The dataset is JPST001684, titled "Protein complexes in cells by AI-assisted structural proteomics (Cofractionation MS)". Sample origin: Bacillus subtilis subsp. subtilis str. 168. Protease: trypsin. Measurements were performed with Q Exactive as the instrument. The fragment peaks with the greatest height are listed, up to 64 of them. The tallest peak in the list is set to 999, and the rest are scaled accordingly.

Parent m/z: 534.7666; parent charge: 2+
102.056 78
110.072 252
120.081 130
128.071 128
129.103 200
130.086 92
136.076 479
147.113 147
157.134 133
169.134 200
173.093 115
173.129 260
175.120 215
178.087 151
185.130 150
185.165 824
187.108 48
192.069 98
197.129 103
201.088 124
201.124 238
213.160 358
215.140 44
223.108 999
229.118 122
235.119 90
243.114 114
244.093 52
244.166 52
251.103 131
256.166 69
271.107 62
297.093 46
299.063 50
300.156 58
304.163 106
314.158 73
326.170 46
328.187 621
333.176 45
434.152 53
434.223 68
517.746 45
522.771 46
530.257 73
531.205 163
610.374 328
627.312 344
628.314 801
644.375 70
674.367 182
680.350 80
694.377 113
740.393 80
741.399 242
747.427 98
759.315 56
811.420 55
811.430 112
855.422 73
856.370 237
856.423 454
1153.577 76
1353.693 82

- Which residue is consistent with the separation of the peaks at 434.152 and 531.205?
  The match is proline (P): gap 97.053, residue mass 97.053.

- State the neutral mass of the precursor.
  Applying (m/z − 1.00728) × 2 yields 1067.519 Da.

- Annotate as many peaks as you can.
  y2 +M[+15.9949]M = 297.093; y3 +H = 434.152; y4 +P = 531.205; y6 +VE = 759.315; y7 +P = 856.370; b2 +VL = 213.160; a2 = 185.165; E immonium = 102.056; H immonium = 110.072

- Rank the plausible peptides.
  {"VLPVEPHM[+15.9949]M": "90%", "VLPVEPHMM[+15.9949]": "5%"}
These differ only in where the modification sits.

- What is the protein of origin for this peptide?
  Probable ATP-dependent helicase YpvA (ypvA, P50831), residues 633 to 641.

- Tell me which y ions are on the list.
  y2, y3, y4, y6 and y7.